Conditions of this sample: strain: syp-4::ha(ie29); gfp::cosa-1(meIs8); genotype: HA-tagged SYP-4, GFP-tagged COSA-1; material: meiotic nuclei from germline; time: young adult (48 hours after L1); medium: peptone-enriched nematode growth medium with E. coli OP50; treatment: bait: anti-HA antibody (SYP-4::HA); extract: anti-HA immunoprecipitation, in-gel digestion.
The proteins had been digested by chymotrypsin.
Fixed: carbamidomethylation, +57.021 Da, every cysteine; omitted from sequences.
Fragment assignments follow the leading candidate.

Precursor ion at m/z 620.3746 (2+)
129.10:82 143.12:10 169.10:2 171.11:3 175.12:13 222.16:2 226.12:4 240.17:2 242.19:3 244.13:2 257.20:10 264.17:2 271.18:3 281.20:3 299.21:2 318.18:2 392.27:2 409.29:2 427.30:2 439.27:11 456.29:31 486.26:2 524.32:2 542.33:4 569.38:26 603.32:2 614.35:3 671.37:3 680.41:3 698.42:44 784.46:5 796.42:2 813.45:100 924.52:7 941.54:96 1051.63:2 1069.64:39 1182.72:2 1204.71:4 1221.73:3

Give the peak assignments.
175.12 → y(1) +R
456.29 → y(4) +PAI
569.38 → y(5) +L
698.42 → y(6) +E
813.45 → y(7) +D
941.54 → y(8) +K
1069.64 → y(9) +K
1182.72 → y(10) +L
171.11 → b(2) +GL
299.21 → b(3) +K
427.30 → b(4) +K
542.33 → b(5) +D
671.37 → b(6) +E
784.46 → b(7) +L
271.18 → y(2)-NH3
439.27 → y(4)-NH3
680.41 → y(6)-H2O
796.42 → y(7)-NH3
924.52 → y(8)-NH3
1051.63 → y(9)-H2O
281.20 → b(3)-H2O
409.29 → b(4)-H2O
524.32 → b(5)-H2O
143.12 → a(2)
169.10 → int. PA
242.19 → int. LK
244.13 → int. KD
257.20 → int. KK
486.26 → int. KDEL

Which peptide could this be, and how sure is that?
GLKKDELPAIR
Confidence: confident
Runners-up: none

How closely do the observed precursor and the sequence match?
Compared with the calculated m/z (620.3746), the error amounts to 0.0 ppm.